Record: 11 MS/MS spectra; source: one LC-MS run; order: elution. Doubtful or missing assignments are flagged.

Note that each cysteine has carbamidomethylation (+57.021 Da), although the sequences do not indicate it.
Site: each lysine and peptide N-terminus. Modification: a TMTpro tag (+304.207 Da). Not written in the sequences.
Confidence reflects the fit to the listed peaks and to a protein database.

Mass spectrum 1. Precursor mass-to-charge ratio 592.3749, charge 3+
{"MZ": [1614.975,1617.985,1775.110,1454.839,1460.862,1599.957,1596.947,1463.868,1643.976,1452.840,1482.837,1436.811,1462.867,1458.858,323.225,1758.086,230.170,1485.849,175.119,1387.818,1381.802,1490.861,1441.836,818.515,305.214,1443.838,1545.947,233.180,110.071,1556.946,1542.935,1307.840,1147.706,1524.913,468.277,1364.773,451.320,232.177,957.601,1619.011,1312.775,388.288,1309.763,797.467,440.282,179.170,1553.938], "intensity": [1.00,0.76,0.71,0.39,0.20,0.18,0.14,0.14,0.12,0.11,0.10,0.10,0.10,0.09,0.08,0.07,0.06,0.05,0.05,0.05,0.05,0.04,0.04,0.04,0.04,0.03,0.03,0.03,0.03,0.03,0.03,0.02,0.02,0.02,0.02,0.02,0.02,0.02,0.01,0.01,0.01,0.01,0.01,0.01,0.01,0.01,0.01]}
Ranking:
* YGKPNKR - 90%
Backbone bonds with an ion: 3 of 6
Residues whose order the peaks leave open: G2-K3, P4-K6
Fragment ions:
175.12	y1
305.21	intact tag
440.28	a1
468.28	b1
818.52	y4
957.60	b3
1307.84	y6
1775.11	p

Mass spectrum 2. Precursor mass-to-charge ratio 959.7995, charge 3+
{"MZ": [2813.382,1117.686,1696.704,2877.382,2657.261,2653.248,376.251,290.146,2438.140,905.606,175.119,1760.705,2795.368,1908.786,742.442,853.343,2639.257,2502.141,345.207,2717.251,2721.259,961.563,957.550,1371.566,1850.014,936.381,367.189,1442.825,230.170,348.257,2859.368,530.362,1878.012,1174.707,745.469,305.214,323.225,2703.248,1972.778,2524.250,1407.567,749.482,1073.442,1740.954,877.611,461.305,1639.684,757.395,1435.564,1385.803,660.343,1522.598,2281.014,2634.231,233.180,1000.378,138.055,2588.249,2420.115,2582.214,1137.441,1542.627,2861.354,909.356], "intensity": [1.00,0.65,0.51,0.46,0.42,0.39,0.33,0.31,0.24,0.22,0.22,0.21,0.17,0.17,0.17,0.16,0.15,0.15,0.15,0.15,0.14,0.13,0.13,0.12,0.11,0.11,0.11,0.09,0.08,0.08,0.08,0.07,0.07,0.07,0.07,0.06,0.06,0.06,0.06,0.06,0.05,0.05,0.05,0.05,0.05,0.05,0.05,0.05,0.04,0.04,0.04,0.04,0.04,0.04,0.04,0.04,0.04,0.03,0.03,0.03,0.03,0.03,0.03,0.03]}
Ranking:
* APKPDGPGGGPGGSHM[Oxidation]GGNYGDDR - 90%
Backbone bonds with an ion: 11 of 23
Residues whose order the peaks leave open: P2-K3, P4-D5, P7-G9, P11-S14, G17-D22
Fragment ions:
175.12	y1
290.15	y2
305.21	intact tag
348.26	a1
376.25	b1
742.44	internal PKPD
853.34	y8
877.61	a3
905.61	b3
936.38	y9-CH4SO
1000.38	y9
1073.44	y10-CH4SO
1117.69	b5
1137.44	y10
1174.71	b6
1371.57	y14-CH4SO
1385.80	b9
1435.56	y14
1442.83	b10
1542.63	y17-CH4SO
1639.68	y18-CH4SO
1696.70	y19-CH4SO
1740.95	b14
1760.71	y19
1850.01	a15
1878.01	b15
1908.79	y21-CH4SO
1972.78	y21
2438.14	y23-CH4SO
2502.14	y23
2524.25	b22-CH4SO
2588.25	b22
2639.26	b23-CH4SO
2703.25	b23
2877.38	p

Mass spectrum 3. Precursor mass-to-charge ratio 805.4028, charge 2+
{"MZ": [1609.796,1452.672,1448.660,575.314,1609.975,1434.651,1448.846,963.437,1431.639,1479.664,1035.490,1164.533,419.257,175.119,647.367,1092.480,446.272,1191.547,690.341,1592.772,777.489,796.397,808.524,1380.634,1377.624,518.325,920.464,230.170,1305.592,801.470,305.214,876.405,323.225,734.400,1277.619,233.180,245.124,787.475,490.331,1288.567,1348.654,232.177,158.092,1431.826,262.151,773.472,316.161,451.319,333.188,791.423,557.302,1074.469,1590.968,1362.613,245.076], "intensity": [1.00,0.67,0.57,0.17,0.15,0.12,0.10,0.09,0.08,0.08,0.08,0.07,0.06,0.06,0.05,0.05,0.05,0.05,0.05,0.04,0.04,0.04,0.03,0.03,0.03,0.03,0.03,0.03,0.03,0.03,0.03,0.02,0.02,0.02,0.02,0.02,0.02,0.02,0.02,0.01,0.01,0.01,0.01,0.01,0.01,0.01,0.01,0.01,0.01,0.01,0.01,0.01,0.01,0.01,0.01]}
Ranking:
* NVESGEDELASR - 99%
Backbone bonds with an ion: 11 of 11
Residues whose order the peaks leave open: none
Fragment ions:
158.09	y1-NH3
175.12	y1
245.12	y2-NH3
262.15	y2
305.21	intact tag
316.16	y3-NH3
333.19	y3
419.26	b1
446.27	y4
490.33	a2
518.33	b2
557.30	y5-H2O
575.31	y5
647.37	b3
690.34	y6
734.40	b4
791.42	b5
796.40	p-H2O 2+
876.41	y8
920.46	b6
963.44	y9
1035.49	b7
1074.47	y10-H2O
1092.48	y10
1164.53	b8
1191.55	y11
1277.62	b9
1348.65	b10
1609.80	p

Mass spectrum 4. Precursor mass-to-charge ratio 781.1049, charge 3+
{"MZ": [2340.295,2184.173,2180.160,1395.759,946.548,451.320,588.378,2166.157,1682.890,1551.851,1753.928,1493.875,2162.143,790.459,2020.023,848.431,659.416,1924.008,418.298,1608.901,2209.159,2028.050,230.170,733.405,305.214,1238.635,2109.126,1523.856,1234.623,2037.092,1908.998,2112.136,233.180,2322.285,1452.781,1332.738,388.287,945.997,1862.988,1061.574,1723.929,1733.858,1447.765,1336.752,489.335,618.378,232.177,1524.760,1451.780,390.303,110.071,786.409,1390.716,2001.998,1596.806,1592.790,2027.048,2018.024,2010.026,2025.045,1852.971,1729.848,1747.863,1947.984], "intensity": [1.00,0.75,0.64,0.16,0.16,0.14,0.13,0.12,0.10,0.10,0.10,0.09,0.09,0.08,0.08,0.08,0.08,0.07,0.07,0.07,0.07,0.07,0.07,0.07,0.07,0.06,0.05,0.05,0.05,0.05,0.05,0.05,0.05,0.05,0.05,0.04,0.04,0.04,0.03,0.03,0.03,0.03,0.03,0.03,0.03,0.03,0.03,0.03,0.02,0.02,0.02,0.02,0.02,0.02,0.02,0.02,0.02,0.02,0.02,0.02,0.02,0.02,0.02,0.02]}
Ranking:
* LAEDDKDGVMAHK - 99%
Backbone bonds with an ion: 12 of 12
Residues whose order the peaks leave open: none
Fragment ions:
110.07	immonium H
305.21	intact tag
390.30	a1
418.30	b1
451.32	y1
489.34	b2
588.38	y2
618.38	b3
659.42	y3
733.41	b4
790.46	y4
848.43	b5
946.00	b12 2+
946.55	y6
1061.57	y7
1395.76	b7
1452.78	b8
1493.88	y8
1523.86	a9
1551.85	b9
1608.90	y9
1682.89	b10
1723.93	y10
1753.93	b11
1852.97	y11
1924.01	y12

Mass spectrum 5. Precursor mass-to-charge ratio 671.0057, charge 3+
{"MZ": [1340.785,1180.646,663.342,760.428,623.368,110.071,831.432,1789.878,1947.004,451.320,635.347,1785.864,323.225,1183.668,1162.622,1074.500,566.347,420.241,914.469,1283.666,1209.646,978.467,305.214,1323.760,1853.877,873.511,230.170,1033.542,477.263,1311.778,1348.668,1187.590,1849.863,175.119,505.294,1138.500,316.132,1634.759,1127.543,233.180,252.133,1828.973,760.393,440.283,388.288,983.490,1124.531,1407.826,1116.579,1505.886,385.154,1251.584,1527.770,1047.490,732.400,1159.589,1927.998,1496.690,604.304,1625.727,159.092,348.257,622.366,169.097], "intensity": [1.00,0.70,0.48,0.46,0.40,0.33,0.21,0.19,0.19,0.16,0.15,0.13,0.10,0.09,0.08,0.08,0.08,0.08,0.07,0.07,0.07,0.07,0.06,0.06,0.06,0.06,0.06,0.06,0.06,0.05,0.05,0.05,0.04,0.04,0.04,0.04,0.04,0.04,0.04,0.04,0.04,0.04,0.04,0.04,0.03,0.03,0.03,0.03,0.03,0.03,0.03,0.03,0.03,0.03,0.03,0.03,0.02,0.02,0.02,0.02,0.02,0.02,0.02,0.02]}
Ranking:
* DGWPAM[Oxidation]CIHGDK - 99%
Backbone bonds with an ion: 11 of 11
Residues whose order the peaks leave open: none
Fragment ions:
110.07	immonium H
159.09	immonium W
169.10	internal PA
305.21	intact tag
316.13	internal PAM[Oxidation]
420.24	b1
451.32	y1
477.26	b2
566.35	y2
623.37	y3
635.35	a3
663.34	b3
732.40	a4
760.39	b4
760.43	y4
831.43	b5
873.51	y5
914.47	b6-CH4SO
978.47	b6
1033.54	y6
1074.50	b7-CH4SO
1116.58	y7-CH4SO
1138.50	b7
1187.59	b8-CH4SO
1251.58	b8
1348.67	y9
1496.69	b11-CH4SO
1527.77	y11-CH4SO

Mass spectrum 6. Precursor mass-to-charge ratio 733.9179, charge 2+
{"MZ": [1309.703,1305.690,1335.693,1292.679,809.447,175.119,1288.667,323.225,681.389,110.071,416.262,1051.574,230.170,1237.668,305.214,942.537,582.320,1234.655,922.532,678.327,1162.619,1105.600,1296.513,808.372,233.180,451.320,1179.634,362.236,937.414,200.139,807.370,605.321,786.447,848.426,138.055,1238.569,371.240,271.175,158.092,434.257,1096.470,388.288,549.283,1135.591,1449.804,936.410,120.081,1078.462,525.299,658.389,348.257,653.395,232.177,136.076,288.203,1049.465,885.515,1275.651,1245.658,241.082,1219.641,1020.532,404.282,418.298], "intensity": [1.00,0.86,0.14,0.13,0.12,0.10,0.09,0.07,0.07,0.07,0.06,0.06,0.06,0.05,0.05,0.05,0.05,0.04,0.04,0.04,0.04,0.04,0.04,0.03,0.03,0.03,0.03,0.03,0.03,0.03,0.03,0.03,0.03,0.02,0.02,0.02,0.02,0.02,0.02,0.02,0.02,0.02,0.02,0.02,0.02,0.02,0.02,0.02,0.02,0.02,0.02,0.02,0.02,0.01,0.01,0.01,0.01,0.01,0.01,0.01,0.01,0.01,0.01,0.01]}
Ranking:
* GYGVQIEQIR - 99%
Backbone bonds with an ion: 9 of 9
Residues whose order the peaks leave open: none
Fragment ions:
136.08	immonium Y
158.09	y1-NH3
175.12	y1
271.18	y2-NH3
288.20	y2
305.21	intact tag
362.24	b1
416.26	y3
434.26	y7-H2O 2+
525.30	b2
582.32	b3
653.40	a4
658.39	y5
681.39	b4
786.45	y6
809.45	b5
885.52	y7
922.53	b6
942.54	y8
1051.57	b7
1105.60	y9
1179.63	b8

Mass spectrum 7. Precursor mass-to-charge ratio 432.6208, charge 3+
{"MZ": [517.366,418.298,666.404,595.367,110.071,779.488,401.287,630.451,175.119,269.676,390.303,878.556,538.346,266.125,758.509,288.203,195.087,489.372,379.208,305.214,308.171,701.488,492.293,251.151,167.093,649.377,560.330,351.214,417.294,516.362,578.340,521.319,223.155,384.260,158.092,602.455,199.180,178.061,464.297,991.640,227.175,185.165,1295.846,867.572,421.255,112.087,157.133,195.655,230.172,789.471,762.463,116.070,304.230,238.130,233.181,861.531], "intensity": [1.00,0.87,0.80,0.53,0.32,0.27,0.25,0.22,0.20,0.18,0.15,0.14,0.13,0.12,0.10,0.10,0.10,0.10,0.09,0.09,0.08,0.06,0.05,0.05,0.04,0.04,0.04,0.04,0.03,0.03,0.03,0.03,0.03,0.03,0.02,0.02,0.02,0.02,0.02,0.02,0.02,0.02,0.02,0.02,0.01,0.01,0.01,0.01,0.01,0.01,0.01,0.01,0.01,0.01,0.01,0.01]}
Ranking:
* LVIAGHLLR - 99%
Backbone bonds with an ion: 8 of 8
Residues whose order the peaks leave open: none
Fragment ions:
110.07	immonium H
112.09	immonium R-NH3
158.09	y1-NH3
167.09	internal GH-CO
175.12	y1
195.09	internal GH
199.18	internal LL-CO
223.16	internal HL-CO
227.18	internal LL
251.15	internal HL
266.13	internal AGH
269.68	y4 2+
288.20	y2
305.21	intact tag
308.17	internal GHL
379.21	internal IAGH
384.26	y3-NH3
390.30	a1
401.29	y3
418.30	b1
421.26	internal GHLL
489.37	a2
517.37	b2
521.32	y4-NH3
538.35	y4
578.34	y5-NH3
595.37	y5
602.46	a3
630.45	b3
649.38	y6-NH3
666.40	y6
701.49	b4
758.51	b5
762.46	y7-NH3
779.49	y7
861.53	y8-NH3
878.56	y8
1295.85	p

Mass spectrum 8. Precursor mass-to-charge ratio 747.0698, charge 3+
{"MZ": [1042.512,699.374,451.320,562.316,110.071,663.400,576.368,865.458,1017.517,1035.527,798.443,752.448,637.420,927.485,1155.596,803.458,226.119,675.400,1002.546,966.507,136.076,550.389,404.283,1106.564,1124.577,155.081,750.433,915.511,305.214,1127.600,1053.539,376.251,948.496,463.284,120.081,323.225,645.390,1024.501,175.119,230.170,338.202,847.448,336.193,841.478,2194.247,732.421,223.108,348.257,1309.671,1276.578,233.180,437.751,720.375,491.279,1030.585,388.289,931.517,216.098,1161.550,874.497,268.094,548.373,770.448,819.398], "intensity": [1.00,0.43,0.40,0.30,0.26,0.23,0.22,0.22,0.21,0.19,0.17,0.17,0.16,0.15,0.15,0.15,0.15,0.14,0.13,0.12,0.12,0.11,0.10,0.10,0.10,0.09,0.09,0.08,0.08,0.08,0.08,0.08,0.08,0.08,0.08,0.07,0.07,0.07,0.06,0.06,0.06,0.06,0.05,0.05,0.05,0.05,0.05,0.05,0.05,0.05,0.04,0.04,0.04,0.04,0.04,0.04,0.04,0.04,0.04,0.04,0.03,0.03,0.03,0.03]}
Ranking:
* ASLSSDTSALSYDSVK - 99%
Backbone bonds with an ion: 15 of 15
Residues whose order the peaks leave open: none
Fragment ions:
136.08	immonium Y
305.21	intact tag
348.26	a1
376.25	b1
451.32	y1
463.28	b2
548.37	a3
550.39	y2
576.37	b3
637.42	y3
645.39	b4-H2O
663.40	b4
732.42	b5-H2O
750.43	b5
752.45	y4
847.45	b6-H2O
865.46	b6
915.51	y5
948.50	b7-H2O
966.51	b7
1002.55	y6
1035.53	b8-H2O
1053.54	b8
1106.56	b9-H2O
1124.58	b9

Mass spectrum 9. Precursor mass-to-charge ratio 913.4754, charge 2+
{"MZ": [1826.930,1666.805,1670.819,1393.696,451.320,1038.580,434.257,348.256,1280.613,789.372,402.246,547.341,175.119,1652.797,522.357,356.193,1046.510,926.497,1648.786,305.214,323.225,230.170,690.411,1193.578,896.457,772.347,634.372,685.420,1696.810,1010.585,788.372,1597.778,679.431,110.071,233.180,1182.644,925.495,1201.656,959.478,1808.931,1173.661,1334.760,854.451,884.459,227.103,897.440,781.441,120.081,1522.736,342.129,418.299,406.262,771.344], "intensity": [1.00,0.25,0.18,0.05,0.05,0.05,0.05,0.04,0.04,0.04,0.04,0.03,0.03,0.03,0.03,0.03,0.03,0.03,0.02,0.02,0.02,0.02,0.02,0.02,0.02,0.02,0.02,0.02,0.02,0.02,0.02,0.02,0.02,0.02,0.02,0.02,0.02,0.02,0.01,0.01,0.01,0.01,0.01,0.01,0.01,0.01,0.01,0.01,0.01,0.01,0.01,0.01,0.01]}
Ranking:
* ELSFSGIPCEGGLR - 90%
Backbone bonds with an ion: 8 of 13
Residues whose order the peaks leave open: S5-G6, P8-E10, G11-L13
Fragment ions:
120.08	immonium F
175.12	y1
305.21	intact tag
402.25	y4
406.26	a1
434.26	b1
547.34	b2
634.37	b3
771.34	y7-NH3
781.44	b4
788.37	y7
925.50	b6
1010.59	a7
1038.58	b7

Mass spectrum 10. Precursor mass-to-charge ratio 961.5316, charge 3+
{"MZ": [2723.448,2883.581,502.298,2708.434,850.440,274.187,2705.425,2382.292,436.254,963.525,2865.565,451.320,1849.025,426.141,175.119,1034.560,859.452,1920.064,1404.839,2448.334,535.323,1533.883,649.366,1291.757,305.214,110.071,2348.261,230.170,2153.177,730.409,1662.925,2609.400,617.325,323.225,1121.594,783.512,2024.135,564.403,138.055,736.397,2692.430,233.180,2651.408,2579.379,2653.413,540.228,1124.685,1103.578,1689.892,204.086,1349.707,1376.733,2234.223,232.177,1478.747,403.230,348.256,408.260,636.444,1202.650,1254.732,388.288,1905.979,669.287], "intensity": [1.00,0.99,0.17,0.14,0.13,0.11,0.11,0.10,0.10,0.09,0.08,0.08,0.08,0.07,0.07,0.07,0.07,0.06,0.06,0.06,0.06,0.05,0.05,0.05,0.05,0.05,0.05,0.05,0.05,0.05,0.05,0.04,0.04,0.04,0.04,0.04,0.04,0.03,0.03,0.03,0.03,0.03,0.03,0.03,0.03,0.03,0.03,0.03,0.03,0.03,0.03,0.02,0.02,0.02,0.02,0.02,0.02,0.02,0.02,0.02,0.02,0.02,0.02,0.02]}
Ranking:
* MVNSNLASVEELKEIDVEVR - 99%
Backbone bonds with an ion: 19 of 19
Residues whose order the peaks leave open: none
Fragment ions:
175.12	y1
274.19	y2
305.21	intact tag
403.23	y3
408.26	a1
436.25	b1
502.30	y4
535.32	b2
617.33	y5
649.37	b3
730.41	y6
736.40	b4
850.44	b5
859.45	y7
963.53	b6
1034.56	b7
1103.58	b8-H2O
1121.59	b8
1202.65	b9-H2O
1291.76	y8
1349.71	b10
1404.84	y9
1478.75	b11
1533.88	y10
1662.93	y11
1849.03	y13
1920.06	y14
2024.14	b13
2153.18	b14
2234.22	y17
2348.26	y18
2609.40	b18

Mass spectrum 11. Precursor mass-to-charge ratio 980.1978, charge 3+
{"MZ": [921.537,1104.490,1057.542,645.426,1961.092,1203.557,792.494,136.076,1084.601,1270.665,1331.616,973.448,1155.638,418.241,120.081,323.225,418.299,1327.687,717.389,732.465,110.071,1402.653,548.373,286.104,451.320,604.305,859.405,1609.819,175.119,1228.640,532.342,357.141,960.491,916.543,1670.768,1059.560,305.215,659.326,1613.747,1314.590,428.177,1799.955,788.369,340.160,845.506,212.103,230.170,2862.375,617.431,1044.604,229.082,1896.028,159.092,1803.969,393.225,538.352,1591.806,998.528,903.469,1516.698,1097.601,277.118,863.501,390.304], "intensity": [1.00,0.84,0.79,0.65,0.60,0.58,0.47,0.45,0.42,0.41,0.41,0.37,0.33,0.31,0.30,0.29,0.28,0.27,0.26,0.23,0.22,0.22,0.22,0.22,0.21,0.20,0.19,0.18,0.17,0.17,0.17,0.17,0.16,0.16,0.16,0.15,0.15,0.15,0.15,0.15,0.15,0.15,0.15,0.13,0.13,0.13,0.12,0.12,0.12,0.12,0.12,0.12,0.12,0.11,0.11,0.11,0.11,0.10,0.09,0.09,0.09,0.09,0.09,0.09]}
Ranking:
* EALNLAQMQEQTLQLEQQSK - 75%
Fragment ions:
305.22	intact tag
451.32	y1
538.35	y2
845.51	b5
916.54	b6
1044.60	b7

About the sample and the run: Organism: Rattus norvegicus. Sample conditions: material: hippocampus; time: aged (70 weeks old at start); tmt mix: ethanol gavage and water gavage rats; fraction: 24. Enzyme used for proteolysis: trypsin. The instrument in this experiment was Q Exactive HF.